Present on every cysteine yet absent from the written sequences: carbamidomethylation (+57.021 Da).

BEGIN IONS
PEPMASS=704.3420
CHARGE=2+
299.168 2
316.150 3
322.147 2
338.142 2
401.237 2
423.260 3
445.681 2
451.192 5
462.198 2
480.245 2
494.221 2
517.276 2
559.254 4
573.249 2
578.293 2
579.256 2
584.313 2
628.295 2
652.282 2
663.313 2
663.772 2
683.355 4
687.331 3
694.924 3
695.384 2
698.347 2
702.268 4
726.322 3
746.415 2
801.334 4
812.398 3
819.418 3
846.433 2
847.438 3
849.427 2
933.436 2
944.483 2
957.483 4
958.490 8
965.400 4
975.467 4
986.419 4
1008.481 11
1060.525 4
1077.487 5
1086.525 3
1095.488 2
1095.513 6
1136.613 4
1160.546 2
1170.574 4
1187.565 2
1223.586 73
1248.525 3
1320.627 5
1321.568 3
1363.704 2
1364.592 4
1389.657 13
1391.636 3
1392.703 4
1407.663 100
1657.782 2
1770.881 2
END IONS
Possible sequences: {"SPHEAGFCVYLK": "99%"}
Modified residues: only the fixed ones
Formula: C64H94N16O18S
Monoisotopic mass: 1406.6653 Da
Mass error: +3.0 ppm
Explained intensity: 55%
Bond coverage: 7 of 11
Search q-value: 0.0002
Neutral mass: 1406.669 Da
Residues the ladder does not order: A5-G6, C8-V9, Y10-K12
What each peak is: prec = 1407.663 | y10 = 1223.586 | b4 = 451.192 | y11 = 1320.627 | y8 = 957.483 | y3 = 423.260 | y9 = 1086.525 | b7 = 726.322 | y6-NH3 = 812.398 | b3 = 322.147 | b6 = 579.256

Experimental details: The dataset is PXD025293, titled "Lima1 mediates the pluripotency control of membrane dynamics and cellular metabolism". The sample was prepared from Mus musculus. Protein cleavage by trypsin. The spectra were recorded on timsTOF Pro. Fragment m/z values are singly charged equivalents where a charge could be assigned, and as recorded otherwise.